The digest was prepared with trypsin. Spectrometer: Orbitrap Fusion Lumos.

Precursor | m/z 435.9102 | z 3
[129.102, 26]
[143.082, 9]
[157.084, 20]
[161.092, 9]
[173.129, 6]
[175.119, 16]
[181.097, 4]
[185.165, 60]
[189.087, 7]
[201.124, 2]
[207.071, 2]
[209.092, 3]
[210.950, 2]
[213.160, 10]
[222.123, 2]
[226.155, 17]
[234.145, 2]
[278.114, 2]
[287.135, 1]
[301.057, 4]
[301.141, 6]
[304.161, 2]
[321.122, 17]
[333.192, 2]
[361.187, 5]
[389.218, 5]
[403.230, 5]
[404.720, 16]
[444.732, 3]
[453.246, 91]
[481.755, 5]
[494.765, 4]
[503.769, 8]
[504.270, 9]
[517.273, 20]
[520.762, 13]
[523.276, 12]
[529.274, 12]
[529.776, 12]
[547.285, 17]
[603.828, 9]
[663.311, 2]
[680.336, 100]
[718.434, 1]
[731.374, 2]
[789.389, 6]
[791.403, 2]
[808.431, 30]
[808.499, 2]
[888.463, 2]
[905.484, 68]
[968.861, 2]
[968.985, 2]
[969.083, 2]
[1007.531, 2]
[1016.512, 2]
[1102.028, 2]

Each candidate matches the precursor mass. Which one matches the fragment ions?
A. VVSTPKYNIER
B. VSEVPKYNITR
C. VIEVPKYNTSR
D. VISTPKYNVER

Option D: VISTPKYNVER.

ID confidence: 0.99
Annotated peaks: 680.34 y5 | 453.25 y7++ | 905.48 y7 | 185.17 a2 | 808.43 y6 | 517.27 y4 | 226.16 int(PK) | 547.29 y9++ | 175.12 y1 | 404.72 y6++ | 213.16 b2 | 161.09 int(ST-CO) | 504.27 y8++ 13C | 603.83 y10++ | 503.77 y8++ | 189.09 int(ST) | 173.13 int(IS-CO) | 389.22 int(PKY) | 403.23 y3 | 494.77 y8-H2O++ | 444.73 y7-NH3++ | 888.46 y7-NH3 | 663.31 y5-NH3 | 201.12 int(IS) | 791.40 y6-NH3 | 304.16 y2 | 731.37 int(PKYNVE) | 278.11 int(YN) | 287.14 y2-NH3